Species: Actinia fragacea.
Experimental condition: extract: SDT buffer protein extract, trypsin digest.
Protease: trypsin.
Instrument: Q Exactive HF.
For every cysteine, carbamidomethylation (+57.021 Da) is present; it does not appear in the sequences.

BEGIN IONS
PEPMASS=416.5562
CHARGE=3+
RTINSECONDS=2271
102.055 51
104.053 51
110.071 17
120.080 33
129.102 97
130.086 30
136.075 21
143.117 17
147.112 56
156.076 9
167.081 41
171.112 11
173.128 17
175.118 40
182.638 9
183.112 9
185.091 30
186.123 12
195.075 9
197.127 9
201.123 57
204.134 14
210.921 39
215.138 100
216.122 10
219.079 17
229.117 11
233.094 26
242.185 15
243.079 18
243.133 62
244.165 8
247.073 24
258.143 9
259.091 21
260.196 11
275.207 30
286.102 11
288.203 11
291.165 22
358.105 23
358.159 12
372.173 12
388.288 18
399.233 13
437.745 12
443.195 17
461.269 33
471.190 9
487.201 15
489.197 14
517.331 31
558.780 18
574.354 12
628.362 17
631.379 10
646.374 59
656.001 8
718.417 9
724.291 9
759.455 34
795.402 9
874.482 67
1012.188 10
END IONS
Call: LEMDIEELKK (near certain, 99%)
Modifications: none | Molecular formula: C54H94N12O19S | Precursor mass error: -0.9 ppm | Share of listed intensity explained: 51% | Neutral mass: 1246.647 Da | Residues the ladder does not order: L1-E2
Fragment annotation: 215.138: a2, 129.102: y1-H2O, 874.482: y7, 243.133: b2, 646.374: y5, 147.112: y1, 102.055: immonium E, 104.053: immonium M, 759.455: y6, 517.331: y4, 130.086: y1-NH3, 275.207: y2, 388.288: y3, 558.780: y9-H2O++, 628.362: y5-H2O, 487.201: int(DIEE), 489.197: b4, 372.173: int(IEE), 358.159: int(DIE), 437.745: y7++, 471.190: b4-H2O